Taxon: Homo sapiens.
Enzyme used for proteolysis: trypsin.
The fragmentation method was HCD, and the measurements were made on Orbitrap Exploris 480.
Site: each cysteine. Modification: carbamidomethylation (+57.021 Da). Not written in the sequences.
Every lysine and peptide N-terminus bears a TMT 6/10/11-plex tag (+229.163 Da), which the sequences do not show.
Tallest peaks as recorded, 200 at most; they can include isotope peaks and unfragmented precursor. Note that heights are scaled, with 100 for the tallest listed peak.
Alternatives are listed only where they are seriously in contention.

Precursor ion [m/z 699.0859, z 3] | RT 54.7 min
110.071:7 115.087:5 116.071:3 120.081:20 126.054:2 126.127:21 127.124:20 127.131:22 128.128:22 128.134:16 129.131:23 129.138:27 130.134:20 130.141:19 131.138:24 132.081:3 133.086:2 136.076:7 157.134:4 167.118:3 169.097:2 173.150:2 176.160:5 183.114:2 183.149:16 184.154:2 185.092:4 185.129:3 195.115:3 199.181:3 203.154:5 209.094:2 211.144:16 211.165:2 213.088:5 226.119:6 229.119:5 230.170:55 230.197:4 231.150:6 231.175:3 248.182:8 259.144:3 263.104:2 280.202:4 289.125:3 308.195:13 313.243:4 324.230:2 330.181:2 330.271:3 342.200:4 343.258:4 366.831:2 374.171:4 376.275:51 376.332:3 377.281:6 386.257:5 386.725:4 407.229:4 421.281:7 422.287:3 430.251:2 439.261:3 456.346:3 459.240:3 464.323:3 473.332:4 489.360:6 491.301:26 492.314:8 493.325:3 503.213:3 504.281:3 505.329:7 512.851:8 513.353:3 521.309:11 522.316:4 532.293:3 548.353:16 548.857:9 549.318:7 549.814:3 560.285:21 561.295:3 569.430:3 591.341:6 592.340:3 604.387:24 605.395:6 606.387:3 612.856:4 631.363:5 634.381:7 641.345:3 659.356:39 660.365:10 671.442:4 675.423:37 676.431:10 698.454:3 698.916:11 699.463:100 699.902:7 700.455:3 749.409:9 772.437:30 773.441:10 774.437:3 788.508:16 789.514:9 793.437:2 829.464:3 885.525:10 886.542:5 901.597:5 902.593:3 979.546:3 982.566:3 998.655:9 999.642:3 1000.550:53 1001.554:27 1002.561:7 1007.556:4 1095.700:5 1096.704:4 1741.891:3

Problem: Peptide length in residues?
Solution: A total of 15 residues.

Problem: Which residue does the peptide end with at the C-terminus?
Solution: Lysine (K).

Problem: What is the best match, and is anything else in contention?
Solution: DNTVLLDPPLIALDK
Match probability: 0.99
Alternative assignments: none

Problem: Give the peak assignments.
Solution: 126.13 is tag reporter; 127.12 is tag reporter; 127.13 is tag reporter; 128.13 is tag reporter; 128.13 is tag reporter; 129.13 is tag reporter; 129.14 is tag reporter; 130.13 is tag reporter; 130.14 is tag reporter; 131.14 is tag reporter; 157.13 is int. IA-CO; 183.15 is int. PL-CO; 184.15 is int. PL-CO iso1; 185.09 is int. DP-CO; 185.13 is int. IA; 211.14 is int. PL; 213.09 is int. DP; 229.12 is int. LD; 230.17 is tag ion; 231.18 is tag ion iso1; 308.20 is int. PPL; 324.23 is int. PLI; 342.20 is int. LLD; 376.28 is y(1); 377.28 is y(1) iso1; 421.28 is int. PPLI; 422.29 is int. PPLI iso1; 459.24 is b(2); 491.30 is y(2); 492.31 is int. PPLIA; 532.29 is a(3); 548.35 is y(8)^2+; 548.86 is y(8)^2+ iso1; 560.29 is b(3); 604.39 is y(3); 605.40 is y(3) iso1; 631.36 is a(4); 641.35 is b(4)-H2O; 659.36 is b(4); 660.37 is b(4) iso1; 675.42 is y(4); 676.43 is y(4) iso1; 772.44 is b(5); 773.44 is b(5) iso1; 774.44 is b(5) iso2; 788.51 is y(5); 789.51 is y(5) iso1; 885.53 is b(6); 901.60 is y(6); 902.59 is y(6) iso1; 1000.55 is b(7); 1001.55 is b(7) iso1; 1002.56 is b(7) iso2; 1095.70 is y(8); 1096.70 is y(8) iso1

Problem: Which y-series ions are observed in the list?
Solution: y1, y2, y3, y4, y5, y6 and y8.

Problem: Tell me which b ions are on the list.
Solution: b2, b3, b4, b5, b6 and b7.

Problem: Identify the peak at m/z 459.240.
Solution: m/z 459.240, ion b(2), the first 2 residues (DN), charge 1+.

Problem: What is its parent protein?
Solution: Calsyntenin-1 (CLSTN1, O94985), residues 50 to 64.